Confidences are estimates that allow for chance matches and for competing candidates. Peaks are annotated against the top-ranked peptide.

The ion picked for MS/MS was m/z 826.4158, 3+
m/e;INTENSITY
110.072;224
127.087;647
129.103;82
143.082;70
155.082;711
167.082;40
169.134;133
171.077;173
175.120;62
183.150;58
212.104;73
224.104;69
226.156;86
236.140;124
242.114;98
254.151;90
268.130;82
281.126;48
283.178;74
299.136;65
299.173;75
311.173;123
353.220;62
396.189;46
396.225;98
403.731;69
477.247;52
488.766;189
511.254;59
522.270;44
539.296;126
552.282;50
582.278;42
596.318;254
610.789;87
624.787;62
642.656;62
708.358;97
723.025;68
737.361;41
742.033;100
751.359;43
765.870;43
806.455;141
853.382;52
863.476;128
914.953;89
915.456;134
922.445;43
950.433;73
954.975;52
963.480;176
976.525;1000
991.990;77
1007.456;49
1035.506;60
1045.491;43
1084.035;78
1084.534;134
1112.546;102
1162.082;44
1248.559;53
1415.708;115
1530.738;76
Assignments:
| m/z | ion |
|---|---|
| 175.120 | y1 |
| 539.296 | y5 |
| 596.318 | y6 |
| 806.455 | y8 |
| 403.731 | y8^2 |
| 863.476 | y9 |
| 976.525 | y10 |
| 488.766 | y10^2 |
| 1415.708 | y15 |
| 708.358 | y15^2 |
| 1530.738 | y16 |
| 765.870 | y16^2 |
| 914.953 | y19^2 |
| 963.480 | y20^2 |
| 991.990 | y21^2 |
| 1035.506 | y22^2 |
| 1084.035 | y23^2 |
| 1112.546 | y24^2 |
| 742.033 | y24^3 |
| 1162.082 | y25^2 |
| 155.082 | b2 |
| 254.151 | b3 |
| 311.173 | b4 |
| 552.282 | b7 |
| 751.359 | b17^2 |
| 522.270 | y5-17 |
| 954.975 | y20-17^2 |
| 236.140 | b3-18 |
| 477.247 | b6-18 |
| 1045.491 | b12-17 |
| 127.087 | a2 |
| 226.156 | a3 |
| 283.178 | a4 |
| 143.082 | internal P(+15.99)G-28 |
| 171.077 | internal P(+15.99)G |
| 224.104 | internal GPS-18 |
| 242.114 | internal GPS |
| 268.130 | internal GPP(+15.99) |
| 299.136 | internal GPSG |
| 299.173 | internal P(+15.99)GK |
| 396.225 | internal PP(+15.99)GK |
| 511.254 | internal PP(+15.99)GKD |
| 110.072 | H immonium |
| 915.456 | y19^2 M+1 |
| 1084.534 | y23^2 M+1 |
Suggested sequence: GPVGPSGPP(+15.99)GKDGTSGHP(+15.99)GPIGPP(+15.99)GPR 0.65 / anything else 0.35
Neutral mass: 2476.226 Da

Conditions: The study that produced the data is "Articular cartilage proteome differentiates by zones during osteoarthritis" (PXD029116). This sample is of Homo sapiens origin. Sample details: material: articular cartilage; extract: superficial zone. Digestion was done with trypsin. Tandem mass spectra were obtained on Q Exactive.